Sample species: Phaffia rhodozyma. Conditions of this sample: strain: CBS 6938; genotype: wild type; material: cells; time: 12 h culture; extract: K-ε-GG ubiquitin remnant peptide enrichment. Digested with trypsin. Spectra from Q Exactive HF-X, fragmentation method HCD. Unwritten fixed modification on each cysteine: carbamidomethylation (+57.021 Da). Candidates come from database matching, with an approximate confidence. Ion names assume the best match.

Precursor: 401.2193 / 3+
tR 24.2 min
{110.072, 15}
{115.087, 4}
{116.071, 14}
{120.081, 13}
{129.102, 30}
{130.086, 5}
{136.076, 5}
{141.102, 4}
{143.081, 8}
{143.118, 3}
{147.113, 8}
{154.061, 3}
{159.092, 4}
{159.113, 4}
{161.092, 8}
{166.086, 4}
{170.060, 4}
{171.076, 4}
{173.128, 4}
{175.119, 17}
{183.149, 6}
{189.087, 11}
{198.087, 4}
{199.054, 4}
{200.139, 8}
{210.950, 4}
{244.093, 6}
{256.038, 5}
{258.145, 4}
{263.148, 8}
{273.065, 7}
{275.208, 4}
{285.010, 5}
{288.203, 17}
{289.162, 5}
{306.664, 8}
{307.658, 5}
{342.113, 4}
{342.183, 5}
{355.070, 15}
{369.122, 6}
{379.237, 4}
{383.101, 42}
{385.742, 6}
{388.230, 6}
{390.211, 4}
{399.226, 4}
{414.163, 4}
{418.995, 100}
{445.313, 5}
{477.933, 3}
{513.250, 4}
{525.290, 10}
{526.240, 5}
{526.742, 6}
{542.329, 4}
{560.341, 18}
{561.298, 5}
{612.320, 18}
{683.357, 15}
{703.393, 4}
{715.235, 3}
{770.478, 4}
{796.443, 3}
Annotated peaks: 129.102 [y1-H2O], 560.341 [y5], 189.087 [b2], 161.092 [a2], 147.113 [y1], 385.742 [y7 2+], 445.313 [y4], 130.086 [y1-NH3], 770.478 [y7], 275.208 [y2], 414.163 [b4-H2O], 171.076 [b2-H2O]
Call: STQDPIN[Deamidated]GLKK (highly likely, 90%)
Modifications: deamidation on N7
Share of listed intensity explained: 19%
Bond coverage: 6 of 10
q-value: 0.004
From protein: Pyruvate dehydrogenase E1 component subunit alpha (A0A0F7SLV6)
Organism: Phaffia rhodozyma
Measured neutral mass: 1200.636 Da
Order not shown by the fragments: S1-T2, Q3-D4, P5-I6, G8-L9